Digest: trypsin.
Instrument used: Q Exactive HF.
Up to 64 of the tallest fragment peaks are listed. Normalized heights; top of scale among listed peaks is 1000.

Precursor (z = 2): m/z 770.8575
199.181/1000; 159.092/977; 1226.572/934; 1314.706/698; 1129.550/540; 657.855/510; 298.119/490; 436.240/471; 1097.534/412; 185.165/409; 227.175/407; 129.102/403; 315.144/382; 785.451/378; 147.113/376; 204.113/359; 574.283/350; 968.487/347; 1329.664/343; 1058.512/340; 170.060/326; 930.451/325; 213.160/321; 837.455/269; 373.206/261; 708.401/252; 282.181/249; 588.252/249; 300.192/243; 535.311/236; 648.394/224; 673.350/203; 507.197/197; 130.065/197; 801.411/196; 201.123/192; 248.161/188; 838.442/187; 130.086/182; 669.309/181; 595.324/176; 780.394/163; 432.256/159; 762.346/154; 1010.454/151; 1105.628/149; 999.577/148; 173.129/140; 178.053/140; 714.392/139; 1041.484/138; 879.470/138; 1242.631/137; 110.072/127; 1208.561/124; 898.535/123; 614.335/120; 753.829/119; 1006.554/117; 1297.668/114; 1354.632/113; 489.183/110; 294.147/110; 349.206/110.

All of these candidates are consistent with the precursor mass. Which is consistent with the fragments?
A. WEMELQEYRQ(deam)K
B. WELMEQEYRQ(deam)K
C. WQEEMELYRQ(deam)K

Pick C, WQEEMELYRQ(deam)K. Matches (b and y ions) = 4 for A, 4 for B and 10 for C.

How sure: highly likely, 95%
Assignments:
129.10 y1-H2O
130.09 y1-NH3
147.11 y1
159.09 immonium W
298.12 b2-NH3
315.14 b2
432.26 y3
595.32 y4
669.31 y10-NH3(2+)
708.40 y5
762.35 precursor-NH3(2+)
837.46 y6
968.49 y7
1097.53 y8
1208.56 y9-H2O
1226.57 y9
1354.63 y10